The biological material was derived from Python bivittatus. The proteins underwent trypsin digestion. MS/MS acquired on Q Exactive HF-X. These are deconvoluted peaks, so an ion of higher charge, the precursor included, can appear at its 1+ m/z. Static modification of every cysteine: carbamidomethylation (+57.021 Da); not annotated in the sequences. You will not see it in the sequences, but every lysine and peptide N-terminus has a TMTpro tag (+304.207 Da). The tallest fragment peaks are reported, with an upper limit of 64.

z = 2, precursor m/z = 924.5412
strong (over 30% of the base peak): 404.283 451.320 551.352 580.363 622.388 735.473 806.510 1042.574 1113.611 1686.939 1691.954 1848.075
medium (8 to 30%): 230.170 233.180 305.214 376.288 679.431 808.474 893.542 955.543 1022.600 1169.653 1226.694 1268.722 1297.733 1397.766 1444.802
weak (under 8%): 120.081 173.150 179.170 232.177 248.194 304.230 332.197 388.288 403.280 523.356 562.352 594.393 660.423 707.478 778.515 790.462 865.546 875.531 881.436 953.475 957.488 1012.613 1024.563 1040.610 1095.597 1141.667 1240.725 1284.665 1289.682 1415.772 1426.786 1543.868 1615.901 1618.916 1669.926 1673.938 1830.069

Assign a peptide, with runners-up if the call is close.
1. VFALASFEVEK, probability 99%

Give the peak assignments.
451.320 [y1+]; 580.363 [y2+]; 679.431 [y3+]; 808.474 [y4+]; 955.543 [y5+]; 1042.574 [y6+]; 1113.611 [y7+]; 1226.694 [y8+]; 1297.733 [y9+]; 1444.802 [y10+]; 404.283 [b1+]; 551.352 [b2+]; 622.388 [b3+]; 735.473 [b4+]; 806.510 [b5+]; 893.542 [b6+]; 1040.610 [b7+]; 1169.653 [b8+]; 1268.722 [b9+]; 1397.766 [b10+]; 562.352 [y2-H2O+]; 790.462 [y4-H2O+]; 1024.563 [y6-H2O+]; 1095.597 [y7-H2O+]; 1426.786 [y10-H2O+]; 875.531 [b6-H2O+]; 1022.600 [b7-H2O+]; 376.288 [a1+]; 523.356 [a2+]; 594.393 [a3+]; 707.478 [a4+]; 778.515 [a5+]; 865.546 [a6+]; 1012.613 [a7+]; 1240.725 [a9+]; 1848.075 [p+]; 332.197 [internal FAL]; 120.081 [F immonium]; 305.214 [whole tag]

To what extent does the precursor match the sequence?
m/z (calc) = 924.5418; error = -0.6 ppm.

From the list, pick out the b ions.
b1, b2, b3, b4, b5, b6, b7, b8, b9 and b10.

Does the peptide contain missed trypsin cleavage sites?
There are none.